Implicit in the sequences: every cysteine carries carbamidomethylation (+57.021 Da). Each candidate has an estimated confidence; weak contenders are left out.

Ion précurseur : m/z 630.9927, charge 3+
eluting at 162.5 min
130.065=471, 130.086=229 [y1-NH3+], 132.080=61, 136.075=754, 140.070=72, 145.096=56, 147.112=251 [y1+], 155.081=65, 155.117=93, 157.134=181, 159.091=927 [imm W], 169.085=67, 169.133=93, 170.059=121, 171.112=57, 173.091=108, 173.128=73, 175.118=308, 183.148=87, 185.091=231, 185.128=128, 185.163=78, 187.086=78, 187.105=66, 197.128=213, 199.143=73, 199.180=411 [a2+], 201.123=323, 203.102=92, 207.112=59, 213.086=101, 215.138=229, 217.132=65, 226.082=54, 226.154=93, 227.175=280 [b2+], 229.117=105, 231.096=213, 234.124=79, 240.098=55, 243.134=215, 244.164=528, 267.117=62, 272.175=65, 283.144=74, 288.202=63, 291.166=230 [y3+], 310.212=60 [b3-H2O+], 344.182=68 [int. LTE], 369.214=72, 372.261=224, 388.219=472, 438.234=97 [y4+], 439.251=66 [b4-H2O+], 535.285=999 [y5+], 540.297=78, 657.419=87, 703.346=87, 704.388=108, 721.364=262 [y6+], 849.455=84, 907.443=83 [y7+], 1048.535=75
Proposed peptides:
1. LLTELETPSWWPFGSK	90%
Modified residues: none
Chemical formula: C91H131N19O25
Monoisotopic mass: 1889.9564 Da
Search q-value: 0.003
Protein's organism: Mus musculus
Observed mass: 1889.956 Da
Order not shown by the fragments: T3-S9, G14-S15

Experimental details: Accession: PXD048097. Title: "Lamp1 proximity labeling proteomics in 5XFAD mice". The sample derives from Mus musculus. The sample: treatment: proximity labeling with Lamp1 bait. The peptides come from proteins digested with trypsin. Precursors were fragmented using HCD; instrument: Q Exactive.